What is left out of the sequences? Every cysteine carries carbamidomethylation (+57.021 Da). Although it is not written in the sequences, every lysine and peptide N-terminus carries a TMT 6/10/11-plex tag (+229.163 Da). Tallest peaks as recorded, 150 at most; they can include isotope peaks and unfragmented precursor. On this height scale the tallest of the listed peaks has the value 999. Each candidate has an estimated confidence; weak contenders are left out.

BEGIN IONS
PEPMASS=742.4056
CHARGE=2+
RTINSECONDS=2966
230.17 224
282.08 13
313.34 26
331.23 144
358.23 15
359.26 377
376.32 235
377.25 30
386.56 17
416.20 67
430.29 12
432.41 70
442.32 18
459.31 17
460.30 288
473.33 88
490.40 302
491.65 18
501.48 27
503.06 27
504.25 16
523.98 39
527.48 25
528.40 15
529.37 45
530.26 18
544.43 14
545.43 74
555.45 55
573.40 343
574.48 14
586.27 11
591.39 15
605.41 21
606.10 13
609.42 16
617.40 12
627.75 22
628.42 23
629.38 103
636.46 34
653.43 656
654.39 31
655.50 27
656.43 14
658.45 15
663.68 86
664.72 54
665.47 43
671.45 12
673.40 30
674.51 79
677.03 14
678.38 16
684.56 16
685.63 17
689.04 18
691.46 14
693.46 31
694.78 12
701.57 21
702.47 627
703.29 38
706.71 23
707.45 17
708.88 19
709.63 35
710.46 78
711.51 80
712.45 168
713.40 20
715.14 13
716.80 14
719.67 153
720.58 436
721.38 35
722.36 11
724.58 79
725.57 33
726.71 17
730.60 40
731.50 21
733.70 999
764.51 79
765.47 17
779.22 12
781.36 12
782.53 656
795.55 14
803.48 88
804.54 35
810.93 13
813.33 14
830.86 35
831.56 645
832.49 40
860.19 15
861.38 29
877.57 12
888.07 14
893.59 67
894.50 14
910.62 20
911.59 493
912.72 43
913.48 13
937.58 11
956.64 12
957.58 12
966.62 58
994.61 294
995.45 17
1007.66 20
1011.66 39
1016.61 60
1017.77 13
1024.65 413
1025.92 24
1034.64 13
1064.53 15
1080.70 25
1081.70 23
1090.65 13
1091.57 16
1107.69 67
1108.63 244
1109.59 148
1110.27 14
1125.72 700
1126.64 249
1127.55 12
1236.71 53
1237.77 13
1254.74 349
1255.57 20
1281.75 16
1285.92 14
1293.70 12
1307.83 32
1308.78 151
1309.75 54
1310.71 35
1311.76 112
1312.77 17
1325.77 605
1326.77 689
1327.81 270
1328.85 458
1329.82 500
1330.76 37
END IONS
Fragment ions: 376.32 y1 | 490.40 y2 | 653.43 y3 | 782.53 y4 | 911.59 y5 | 1024.65 y6 | 1125.72 y7 | 359.26 b1 | 460.30 b2 | 573.40 b3 | 702.47 b4 | 831.56 b5 | 994.61 b6 | 1108.63 b7 | 473.33 y2-NH3 | 636.46 y3-NH3 | 764.51 y4-H2O | 893.59 y5-H2O | 1107.69 y7-H2O | 555.45 b3-H2O | 331.23 a1 | 432.41 a2 | 545.43 a3 | 674.51 a4 | 803.48 a5 | 966.62 a6 | 733.70 prec-H2O++ | 377.25 y1 13C | 574.48 b3 13C | 654.39 y3 13C | 703.29 b4 13C | 832.49 b5 13C | 912.72 y5 13C | 995.45 b6 13C | 1109.59 b7 13C | 1126.64 y7 13C
Candidate: ETLEEYNK (prob. 0.99)
Molecular formula: C60[13C]8H108N12[15N]2O22 | Monoisotopic mass: 1482.7972 Da | Share of listed intensity explained: 57% | Bond coverage: 7 of 7 | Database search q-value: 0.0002 | Precursor neutral mass: 1482.797 Da

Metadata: The sample comes from Homo sapiens. The sample: run type: fraction series; strain: Jurkat; material: cells; health: T-cell acute lymphoblastic leukemia cell line; time: 4 hours; tmt channels: vehicle (DMSO) x3, ALV1 1 µM, ALV2 1 µM; fraction: 18. The digest was prepared with trypsin. Spectra were acquired by CID fragmentation; the instrument was Orbitrap Fusion Lumos. Fragment tolerance: 0.5 m/z.